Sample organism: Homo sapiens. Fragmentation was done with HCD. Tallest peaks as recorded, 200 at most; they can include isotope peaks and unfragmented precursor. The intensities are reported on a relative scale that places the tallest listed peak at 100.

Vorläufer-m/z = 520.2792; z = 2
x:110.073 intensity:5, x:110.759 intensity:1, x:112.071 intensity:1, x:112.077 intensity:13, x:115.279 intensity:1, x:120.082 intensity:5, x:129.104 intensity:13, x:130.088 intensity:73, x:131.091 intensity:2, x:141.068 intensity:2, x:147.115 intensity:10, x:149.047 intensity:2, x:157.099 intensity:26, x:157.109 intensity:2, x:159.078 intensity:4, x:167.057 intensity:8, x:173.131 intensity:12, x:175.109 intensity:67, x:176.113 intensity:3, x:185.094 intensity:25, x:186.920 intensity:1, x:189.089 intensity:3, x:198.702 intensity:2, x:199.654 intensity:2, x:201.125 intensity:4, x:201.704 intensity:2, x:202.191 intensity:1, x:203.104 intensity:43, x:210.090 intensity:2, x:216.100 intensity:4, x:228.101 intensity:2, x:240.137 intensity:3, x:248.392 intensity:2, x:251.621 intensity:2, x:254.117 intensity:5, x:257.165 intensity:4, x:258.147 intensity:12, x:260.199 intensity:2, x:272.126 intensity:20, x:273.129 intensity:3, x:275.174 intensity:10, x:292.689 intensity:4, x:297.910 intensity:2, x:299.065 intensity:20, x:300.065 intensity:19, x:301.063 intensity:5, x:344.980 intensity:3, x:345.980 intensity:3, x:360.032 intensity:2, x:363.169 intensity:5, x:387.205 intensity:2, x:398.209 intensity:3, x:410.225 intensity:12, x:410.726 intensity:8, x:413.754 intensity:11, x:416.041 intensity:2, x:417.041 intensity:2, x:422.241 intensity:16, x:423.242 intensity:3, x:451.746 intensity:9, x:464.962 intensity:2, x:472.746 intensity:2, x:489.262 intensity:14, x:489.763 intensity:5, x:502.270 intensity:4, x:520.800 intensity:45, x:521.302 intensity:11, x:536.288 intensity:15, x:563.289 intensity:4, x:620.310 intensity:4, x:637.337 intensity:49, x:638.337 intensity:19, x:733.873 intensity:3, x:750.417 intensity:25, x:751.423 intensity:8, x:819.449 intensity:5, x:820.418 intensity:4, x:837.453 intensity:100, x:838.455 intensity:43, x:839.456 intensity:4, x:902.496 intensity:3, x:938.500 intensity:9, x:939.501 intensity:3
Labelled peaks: 147.115 y1 +K, 275.174 y2 +Q, 422.241 y3 +F, 536.288 y4 +N, 637.337 y5 +T, 750.417 y6 +L, 837.453 y7 +S, 938.500 y8 +T, 203.104 b2 +TT, 129.104 y1-H2O, 130.088 y1-NH3, 257.165 y2-H2O, 258.147 y2-NH3, 620.310 y5-NH3, 819.449 y7-H2O, 820.418 y7-NH3, 410.225 y7-H2O++, 185.094 b2-H2O, 272.126 b3-H2O, 175.109 a2, 173.131 SL-CO internal, 189.089 TS internal, 201.125 SL internal, 216.100 TN internal, 363.169 TNF internal, 120.082 imm(F), 131.091 y1-NH3 iso1, 176.113 a2 iso1, 273.129 b3-H2O iso1, 410.726 y7-H2O++ iso1, 423.242 y3 iso1, 638.337 y5 iso1, 751.423 y6 iso1, 838.455 y7 iso1, 839.456 y7 iso2, 939.501 y8 iso1
Best candidate: TTSLTNFQK
Assignment confidence: 0.99
Close rivals: n/a
Molecular formula: C45H74N12O16; Calculated monoisotopic mass: 1038.5346 Da; Error: +8.9 ppm; Matched intensity: 70%; Taxon: Homo sapiens; Order taken from the database: none